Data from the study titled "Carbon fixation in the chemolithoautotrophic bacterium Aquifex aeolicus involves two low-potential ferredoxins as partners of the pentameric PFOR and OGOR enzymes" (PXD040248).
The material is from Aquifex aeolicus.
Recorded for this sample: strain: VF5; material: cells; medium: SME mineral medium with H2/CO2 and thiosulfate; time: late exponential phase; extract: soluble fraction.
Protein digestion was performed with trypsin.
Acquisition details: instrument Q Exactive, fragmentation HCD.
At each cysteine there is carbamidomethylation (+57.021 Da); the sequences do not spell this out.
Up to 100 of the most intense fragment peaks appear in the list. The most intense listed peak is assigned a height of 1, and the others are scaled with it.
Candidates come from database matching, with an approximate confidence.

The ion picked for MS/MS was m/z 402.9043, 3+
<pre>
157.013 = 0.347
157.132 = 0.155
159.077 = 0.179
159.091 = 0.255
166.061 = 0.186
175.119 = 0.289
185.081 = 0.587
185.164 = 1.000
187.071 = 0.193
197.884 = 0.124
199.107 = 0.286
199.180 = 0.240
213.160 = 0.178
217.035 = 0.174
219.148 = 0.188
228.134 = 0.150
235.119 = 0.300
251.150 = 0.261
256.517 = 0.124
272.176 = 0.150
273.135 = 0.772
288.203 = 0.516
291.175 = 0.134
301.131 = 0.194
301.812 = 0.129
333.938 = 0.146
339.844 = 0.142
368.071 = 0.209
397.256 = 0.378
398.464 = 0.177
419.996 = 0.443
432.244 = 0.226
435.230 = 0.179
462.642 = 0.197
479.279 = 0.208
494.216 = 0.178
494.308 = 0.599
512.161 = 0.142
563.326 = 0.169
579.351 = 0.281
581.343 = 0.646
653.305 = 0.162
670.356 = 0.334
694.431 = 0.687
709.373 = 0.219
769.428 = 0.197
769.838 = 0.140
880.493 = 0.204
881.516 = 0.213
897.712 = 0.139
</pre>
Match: VINWLSPHLK
Est. probability: 99%
PTMs: none; Formula: C58H91N15O13; Explained intensity: 33%; Bond coverage: 6 of 9; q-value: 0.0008
Matched peaks:
y3+: 397.256
y4+: 494.308
y5+: 581.343
y5++: 291.175
y6+: 694.431
y7+: 880.493
b2+: 213.160
y5-H2O+: 563.326
y7-NH3++: 432.244
a2+: 185.164
Imm-W: 159.091